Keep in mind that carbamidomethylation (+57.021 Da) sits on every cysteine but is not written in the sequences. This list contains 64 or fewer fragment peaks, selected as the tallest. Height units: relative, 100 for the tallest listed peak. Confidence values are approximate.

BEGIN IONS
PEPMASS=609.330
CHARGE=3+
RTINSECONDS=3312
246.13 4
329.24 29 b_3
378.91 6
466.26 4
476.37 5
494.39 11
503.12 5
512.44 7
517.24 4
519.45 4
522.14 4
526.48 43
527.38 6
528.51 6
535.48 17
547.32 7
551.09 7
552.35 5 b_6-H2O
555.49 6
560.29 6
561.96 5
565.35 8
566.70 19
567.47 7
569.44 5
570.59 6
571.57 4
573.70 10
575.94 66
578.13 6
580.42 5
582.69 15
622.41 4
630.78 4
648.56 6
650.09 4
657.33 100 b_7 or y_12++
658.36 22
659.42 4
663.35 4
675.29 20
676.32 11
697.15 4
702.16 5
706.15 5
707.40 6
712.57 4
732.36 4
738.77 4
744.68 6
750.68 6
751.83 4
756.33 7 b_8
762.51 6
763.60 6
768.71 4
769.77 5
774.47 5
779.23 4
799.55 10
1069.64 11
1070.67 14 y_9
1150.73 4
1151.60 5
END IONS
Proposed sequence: VNDALGSVELGRETPIR - 0.35

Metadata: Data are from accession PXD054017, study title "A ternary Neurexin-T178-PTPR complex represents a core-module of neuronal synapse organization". Species in the dataset: Mus musculus and Rattus norvegicus. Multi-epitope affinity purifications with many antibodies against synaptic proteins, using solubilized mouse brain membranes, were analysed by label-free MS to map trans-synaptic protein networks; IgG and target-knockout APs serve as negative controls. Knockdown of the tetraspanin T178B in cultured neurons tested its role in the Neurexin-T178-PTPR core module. Conditions of this sample: material: brain membrane fraction; treatment: affinity purification with anti-GBRG2; method: Orbitrap Elite, CID top10. The proteins were cleaved with trypsin. Fragment masses are of low resolution, good to about 0.5 m/z.